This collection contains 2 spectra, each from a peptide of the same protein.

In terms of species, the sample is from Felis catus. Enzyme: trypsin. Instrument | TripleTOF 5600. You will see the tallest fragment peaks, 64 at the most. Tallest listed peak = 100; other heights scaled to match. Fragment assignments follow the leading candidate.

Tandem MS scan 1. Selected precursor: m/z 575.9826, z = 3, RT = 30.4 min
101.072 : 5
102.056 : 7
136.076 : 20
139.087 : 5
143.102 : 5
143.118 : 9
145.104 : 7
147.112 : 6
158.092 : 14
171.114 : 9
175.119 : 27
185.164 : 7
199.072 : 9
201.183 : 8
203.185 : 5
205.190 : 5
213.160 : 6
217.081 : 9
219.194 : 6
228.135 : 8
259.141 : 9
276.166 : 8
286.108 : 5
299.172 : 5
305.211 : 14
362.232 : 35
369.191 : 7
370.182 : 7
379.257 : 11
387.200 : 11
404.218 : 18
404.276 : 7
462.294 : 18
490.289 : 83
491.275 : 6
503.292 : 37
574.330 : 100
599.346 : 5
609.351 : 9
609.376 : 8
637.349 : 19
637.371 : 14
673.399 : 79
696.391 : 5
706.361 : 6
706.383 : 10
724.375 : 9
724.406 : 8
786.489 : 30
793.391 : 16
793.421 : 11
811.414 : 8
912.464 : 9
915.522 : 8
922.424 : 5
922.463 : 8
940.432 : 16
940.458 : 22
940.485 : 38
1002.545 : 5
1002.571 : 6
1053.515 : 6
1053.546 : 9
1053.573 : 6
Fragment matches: 175.119 = y_1 | 276.166 = y_2 | 404.218 = y_3 | 503.292 = y_4 | 574.330 = y_5 | 673.399 = y_6 | 786.489 = y_7 | 915.522 = y_8 | 1002.545 = y_9 | 362.232 = b_1 | 490.289 = b_2 | 637.371 = b_3 | 724.406 = b_4 | 811.414 = b_5 | 940.458 = b_6 | 1053.546 = b_7 | 158.092 = y_1-NH3 | 259.141 = y_2-NH3 | 387.200 = y_3-NH3 | 706.383 = b_4-H2O | 793.421 = b_5-H2O | 922.463 = b_6-H2O | 462.294 = a_2 | 609.376 = a_3 | 696.391 = a_4 | 912.464 = a_6 | 143.118 = int VA-CO | 171.114 = int VA | 185.164 = int LV-CO | 199.072 = int SE-H2O | 213.160 = int LV | 217.081 = int SE | 228.135 = int VQ | 299.172 = int AVQ | 101.072 = immonium Q | 102.056 = immonium E | 305.211 = cleaved tag
Proposed sequence: (itraq8)-GQFSSELVAVQTR - confident, 99%

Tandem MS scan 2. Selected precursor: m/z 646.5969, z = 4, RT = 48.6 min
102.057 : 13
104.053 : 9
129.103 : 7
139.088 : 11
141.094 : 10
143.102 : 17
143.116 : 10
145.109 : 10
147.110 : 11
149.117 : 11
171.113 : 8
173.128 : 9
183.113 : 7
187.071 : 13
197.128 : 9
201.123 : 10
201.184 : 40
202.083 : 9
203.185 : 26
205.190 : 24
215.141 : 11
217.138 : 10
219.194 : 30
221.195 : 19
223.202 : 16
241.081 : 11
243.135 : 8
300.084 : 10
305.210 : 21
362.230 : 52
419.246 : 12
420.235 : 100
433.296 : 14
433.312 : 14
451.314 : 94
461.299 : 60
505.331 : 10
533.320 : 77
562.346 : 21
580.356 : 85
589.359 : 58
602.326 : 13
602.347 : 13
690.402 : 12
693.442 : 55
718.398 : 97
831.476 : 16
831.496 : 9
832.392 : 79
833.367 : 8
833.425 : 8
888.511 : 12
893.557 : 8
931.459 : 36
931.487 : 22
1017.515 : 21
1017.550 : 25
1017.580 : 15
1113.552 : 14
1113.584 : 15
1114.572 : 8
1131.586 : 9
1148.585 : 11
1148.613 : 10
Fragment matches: 451.314 = y_1 | 580.356 = y_2 | 693.442 = y_3 | 362.230 = b_1 | 461.299 = b_2 | 589.359 = b_3 | 718.398 = b_4 | 831.476 = b_5 | 888.511 = b_6 | 1017.550 = b_7 | 1148.585 = b_8 | 562.346 = y_2-H2O | 690.402 = a_4 | 143.116 = int IG-CO | 171.113 = int IG | 187.071 = int GE | 202.083 = int NS | 104.053 = immonium M | 305.210 = cleaved tag
Proposed sequence: (itraq8)-GVQEIGEMIGLNSEELEK(itraq8) - confident, 99%

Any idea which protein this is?
Unconventional myosin-Ia (MYO1A, A0ABI7Y613).

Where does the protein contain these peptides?
GVQEIGEMIGLNSEELEK (405-422), GQFSSELVAVQTR (705-717).

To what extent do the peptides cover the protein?
3% coverage, from 31 of 1149 residues.